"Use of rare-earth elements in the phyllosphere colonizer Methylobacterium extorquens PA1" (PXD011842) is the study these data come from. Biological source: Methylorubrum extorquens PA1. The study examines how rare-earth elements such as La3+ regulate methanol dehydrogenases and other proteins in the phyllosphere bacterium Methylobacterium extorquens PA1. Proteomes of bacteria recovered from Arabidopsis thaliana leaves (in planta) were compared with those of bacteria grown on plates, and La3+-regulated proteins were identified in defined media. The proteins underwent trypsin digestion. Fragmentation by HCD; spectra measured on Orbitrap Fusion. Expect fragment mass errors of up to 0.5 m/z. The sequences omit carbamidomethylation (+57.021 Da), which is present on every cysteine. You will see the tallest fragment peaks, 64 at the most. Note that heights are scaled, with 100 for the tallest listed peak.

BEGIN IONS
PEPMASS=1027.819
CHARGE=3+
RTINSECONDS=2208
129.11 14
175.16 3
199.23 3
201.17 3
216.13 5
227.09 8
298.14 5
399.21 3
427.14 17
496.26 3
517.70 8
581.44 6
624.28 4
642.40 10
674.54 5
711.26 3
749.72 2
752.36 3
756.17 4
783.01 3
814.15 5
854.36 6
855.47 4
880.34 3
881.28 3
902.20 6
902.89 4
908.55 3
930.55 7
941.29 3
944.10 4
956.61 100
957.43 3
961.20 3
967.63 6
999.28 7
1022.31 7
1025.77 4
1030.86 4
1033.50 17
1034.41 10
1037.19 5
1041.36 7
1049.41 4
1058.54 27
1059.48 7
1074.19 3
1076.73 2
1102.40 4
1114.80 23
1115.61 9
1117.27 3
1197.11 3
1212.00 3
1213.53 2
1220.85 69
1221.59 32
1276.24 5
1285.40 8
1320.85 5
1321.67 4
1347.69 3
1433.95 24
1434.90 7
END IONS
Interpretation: SKPEAEPDLGPTGPASAEGEKPGPQSGGYDR
Match confidence: high
Also possible: none close
Modified residues: none
Theoretical neutral mass: 3080.4323 Da
Bonds covered: 12 of 30
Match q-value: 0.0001
Source protein: Uncharacterized protein (BK022_25330, A0A1S1P0F8)
Neutral mass: 3080.435 Da
Stretches of unproven order: S1-K2, P3-E4, P7-D8, G10-T12, P14-E18, G19-E20, P22-D30
Peaks accounted for:
| m/z | ion |
|---|---|
| 175.16 | y1+ |
| 199.23 | b2-NH3+ |
| 216.13 | b2+ |
| 496.26 | b5-NH3+ |
| 517.70 | y10++ |
| 581.44 | y11++ |
| 624.28 | b6-H2O+ |
| 642.40 | b6+ |
| 674.54 | y13++ |
| 854.36 | b8+ |
| 855.47 | b8+ isotope |
| 902.20 | y18++ |
| 930.55 | y19++ |
| 956.61 | y29+++ |
| 961.20 | b20++ |
| 967.63 | b9+ |
| 1033.50 | y10+ |
| 1034.41 | y10+ isotope |
| 1114.80 | y23++ |
| 1220.85 | y25++ |
| 1285.40 | y26++ |
| 1320.85 | y27++ |
| 1347.69 | y13+ |
| 1433.95 | y29++ |